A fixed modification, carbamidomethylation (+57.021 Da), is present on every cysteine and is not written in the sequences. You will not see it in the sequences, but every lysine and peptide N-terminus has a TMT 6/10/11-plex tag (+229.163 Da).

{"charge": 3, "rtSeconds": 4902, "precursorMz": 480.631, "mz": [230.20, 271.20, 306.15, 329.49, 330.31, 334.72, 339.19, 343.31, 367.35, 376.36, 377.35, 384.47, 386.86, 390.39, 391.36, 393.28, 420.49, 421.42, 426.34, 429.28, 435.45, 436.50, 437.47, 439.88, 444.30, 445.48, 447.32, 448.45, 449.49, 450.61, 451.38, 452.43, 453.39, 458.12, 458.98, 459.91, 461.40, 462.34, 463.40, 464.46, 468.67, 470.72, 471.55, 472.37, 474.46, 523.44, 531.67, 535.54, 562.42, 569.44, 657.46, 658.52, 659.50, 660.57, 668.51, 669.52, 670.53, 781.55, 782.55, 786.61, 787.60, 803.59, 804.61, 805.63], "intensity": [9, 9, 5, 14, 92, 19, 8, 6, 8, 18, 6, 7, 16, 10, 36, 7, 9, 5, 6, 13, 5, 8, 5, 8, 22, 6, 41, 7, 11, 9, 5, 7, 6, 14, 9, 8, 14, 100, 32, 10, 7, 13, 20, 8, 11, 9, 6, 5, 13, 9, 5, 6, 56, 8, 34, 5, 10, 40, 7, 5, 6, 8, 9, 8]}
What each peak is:
376.36,y1
562.42,y2
659.50,y3
330.31,y3 2+
386.86,y4 2+
668.51,b4
334.72,b4 2+
781.55,b5
391.36,b5 2+
439.88,b6 2+
377.35,y1 13C
660.57,y3 13C
669.52,b4 13C
782.55,b5 13C
Assignment: NPLNLPWK (secure, 98%)
Modifications: only the fixed ones
Chemical formula: C63[13C]8H112N14[15N]2O15
Calculated mass: 1438.8702 Da
Explained intensity: 38%
Bonds covered: 4 of 7
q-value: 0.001

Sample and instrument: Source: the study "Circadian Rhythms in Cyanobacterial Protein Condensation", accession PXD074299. Sample: Synechococcus elongatus PCC 7942 = FACHB-805. Cleavage enzyme: trypsin. Instrument and fragmentation method: Orbitrap Fusion Lumos, CID. MS2 resolution: low (0.5 m/z tolerance).